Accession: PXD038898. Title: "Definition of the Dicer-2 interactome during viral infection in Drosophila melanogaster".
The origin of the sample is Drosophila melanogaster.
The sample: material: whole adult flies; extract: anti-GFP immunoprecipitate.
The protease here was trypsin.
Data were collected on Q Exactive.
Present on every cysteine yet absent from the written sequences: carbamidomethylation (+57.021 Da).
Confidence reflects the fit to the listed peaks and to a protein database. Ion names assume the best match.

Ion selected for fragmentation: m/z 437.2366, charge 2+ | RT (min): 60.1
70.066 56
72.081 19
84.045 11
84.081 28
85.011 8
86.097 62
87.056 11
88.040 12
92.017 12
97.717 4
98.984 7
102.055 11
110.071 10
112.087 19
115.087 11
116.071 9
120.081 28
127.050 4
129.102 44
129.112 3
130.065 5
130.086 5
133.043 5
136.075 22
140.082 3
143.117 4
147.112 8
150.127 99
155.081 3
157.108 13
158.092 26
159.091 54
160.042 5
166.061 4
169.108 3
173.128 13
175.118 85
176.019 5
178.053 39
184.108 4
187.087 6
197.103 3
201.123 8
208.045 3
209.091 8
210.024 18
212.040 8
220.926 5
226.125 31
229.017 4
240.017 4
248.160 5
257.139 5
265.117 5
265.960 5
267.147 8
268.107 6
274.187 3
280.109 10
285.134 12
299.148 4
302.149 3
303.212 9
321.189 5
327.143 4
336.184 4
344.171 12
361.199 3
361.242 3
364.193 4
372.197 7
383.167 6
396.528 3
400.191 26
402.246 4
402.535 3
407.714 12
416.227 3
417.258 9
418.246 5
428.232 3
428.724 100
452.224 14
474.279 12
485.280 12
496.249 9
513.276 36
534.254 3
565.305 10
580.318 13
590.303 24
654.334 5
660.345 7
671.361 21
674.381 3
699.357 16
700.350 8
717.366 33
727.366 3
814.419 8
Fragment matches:
mz,ion
175.118,y1+ +R
361.199,y2+ +W
474.279,y3+ +L
660.345,y5+ +GE
717.366,y6+ +G
400.191,b4+
513.276,b5+ +L
257.139,b5++
699.357,b6+ +W
157.108,y1-H2O+
158.092,y1-NH3+
344.171,y2-NH3+
700.350,y6-NH3+
197.103,b2-NH3+
383.167,b4-NH3+
496.249,b5-NH3+
129.112,a1+
372.197,a4+
485.280,a5+
671.361,a6+
428.232,prec-H2O++
428.724,prec-NH3++
84.045,E-H2O immonium
86.097,L/I immonium
102.055,E immonium
112.087,R-NH3 immonium
159.091,W immonium
Best match: RGGELWR 0.99
Elemental formula: C38H60N14O10 | Calculated monoisotopic mass: 872.4617 Da | Cleavages seen: 5 of 6 | Residues whose order the peaks leave open: G3-E4